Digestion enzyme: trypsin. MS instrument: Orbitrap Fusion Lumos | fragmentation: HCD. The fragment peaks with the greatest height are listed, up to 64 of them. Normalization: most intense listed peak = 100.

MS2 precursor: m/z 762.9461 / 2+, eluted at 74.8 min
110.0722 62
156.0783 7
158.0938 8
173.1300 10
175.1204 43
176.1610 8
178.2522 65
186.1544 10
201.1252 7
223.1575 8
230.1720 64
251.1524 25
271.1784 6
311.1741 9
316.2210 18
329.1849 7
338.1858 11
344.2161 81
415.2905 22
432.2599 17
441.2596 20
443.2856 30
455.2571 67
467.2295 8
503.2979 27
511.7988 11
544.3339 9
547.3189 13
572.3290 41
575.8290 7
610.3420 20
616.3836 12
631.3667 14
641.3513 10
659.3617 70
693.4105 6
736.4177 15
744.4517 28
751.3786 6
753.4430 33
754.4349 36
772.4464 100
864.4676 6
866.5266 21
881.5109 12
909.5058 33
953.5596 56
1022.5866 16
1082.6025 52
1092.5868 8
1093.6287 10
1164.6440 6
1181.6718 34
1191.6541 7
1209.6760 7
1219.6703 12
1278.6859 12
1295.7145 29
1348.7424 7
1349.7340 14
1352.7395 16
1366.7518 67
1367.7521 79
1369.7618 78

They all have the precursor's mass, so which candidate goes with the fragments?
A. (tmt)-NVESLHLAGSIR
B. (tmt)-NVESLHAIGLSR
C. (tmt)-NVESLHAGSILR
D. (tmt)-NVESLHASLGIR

The answer is A, (tmt)-NVESLHLAGSIR.

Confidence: 99%
Fragment matches: y1 (175.12) | y4 (432.26) | y5 (503.30) | y6 (616.38) | y7 (753.44) | y8 (866.53) | y9 (953.56) | y10 (1082.60) | y11 (1181.67) | b1 (344.22) | b2 (443.29) | b3 (572.33) | b4 (659.36) | b5 (772.45) | b6 (909.51) | b6²⁺ (455.26) | b7 (1022.59) | b7²⁺ (511.80) | b8 (1093.63) | b8²⁺ (547.32) | b9²⁺ (575.83) | y1-NH3 (158.09) | y2-NH3 (271.18) | y7-NH3 (736.42) | y11-NH3 (1164.64) | b4-H2O (641.35) | b10-H2O (1219.67) | b10-H2O²⁺ (610.34) | a1 (316.22) | a2 (415.29) | a3 (544.33) | a4 (631.37) | a5 (744.45) | a6 (881.51) | prec-NH3²⁺ (754.43) | internal-SL-CO (173.13) | internal-SL (201.13) | internal-LH-CO (223.16) | internal-LH (251.15) | internal-LAGS (329.18) | internal-SLH (338.19) | internal-ESLH (467.23) | H immonium (110.07) | whole tag (230.17)